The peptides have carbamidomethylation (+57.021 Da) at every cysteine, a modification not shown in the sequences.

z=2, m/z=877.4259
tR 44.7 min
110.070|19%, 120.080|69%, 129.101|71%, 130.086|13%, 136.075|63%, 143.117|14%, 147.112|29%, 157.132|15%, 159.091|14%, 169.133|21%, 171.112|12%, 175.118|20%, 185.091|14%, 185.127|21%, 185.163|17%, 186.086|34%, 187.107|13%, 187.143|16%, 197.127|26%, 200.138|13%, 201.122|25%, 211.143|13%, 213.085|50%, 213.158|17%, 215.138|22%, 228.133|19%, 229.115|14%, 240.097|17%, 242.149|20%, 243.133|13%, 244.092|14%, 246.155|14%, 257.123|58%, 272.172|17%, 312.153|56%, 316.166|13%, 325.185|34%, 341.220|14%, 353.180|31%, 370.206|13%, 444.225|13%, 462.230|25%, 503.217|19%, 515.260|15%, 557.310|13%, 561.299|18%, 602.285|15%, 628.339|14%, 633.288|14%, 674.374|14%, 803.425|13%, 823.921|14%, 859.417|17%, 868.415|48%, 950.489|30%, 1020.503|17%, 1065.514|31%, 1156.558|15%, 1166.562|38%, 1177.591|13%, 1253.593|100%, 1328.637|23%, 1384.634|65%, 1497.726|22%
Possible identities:
- QGALMSTDFELVSEAR (confidence 0.99)
Molecular formula: C74H120N20O27S
Theoretical neutral mass: 1752.8352 Da
Mass error: +1.1 ppm
Share of listed intensity explained: 51%
Bond coverage: 13 of 15
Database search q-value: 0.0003
Residues the ladder does not order: Q1-G2, S13-E14
Annotated peaks: 175.118: y1; 246.155: y2; 462.230: y4; 561.299: y5; 674.374: y6; 803.425: y7; 950.489: y8; 1065.514: y9; 1166.562: y10; 1253.593: y11; 1384.634: y12; 1497.726: y13; 186.086: b2; 257.123: b3; 370.206: b4; 240.097: b3-NH3; 353.180: b4-NH3; 868.415: precursor-H2O++; 157.132: internal-AL-CO; 185.127: internal-AL; 185.163: internal-LV-CO; 187.107: internal-VS; 213.158: internal-LV; 215.138: internal-EL-CO; 242.149: internal-GAL; 243.133: internal-EL; 316.166: internal-ALM; 120.080: immonium F

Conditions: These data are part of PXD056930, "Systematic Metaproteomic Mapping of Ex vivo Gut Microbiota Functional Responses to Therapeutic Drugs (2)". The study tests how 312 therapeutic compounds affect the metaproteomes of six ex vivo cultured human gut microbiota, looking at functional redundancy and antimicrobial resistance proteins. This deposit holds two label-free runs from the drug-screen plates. The sample: organism: human gut metagenome; material: feces (ex vivo cultured gut microbiota). enzyme=trypsin. Fragmentation: HCD; instrument: Orbitrap Exploris 480.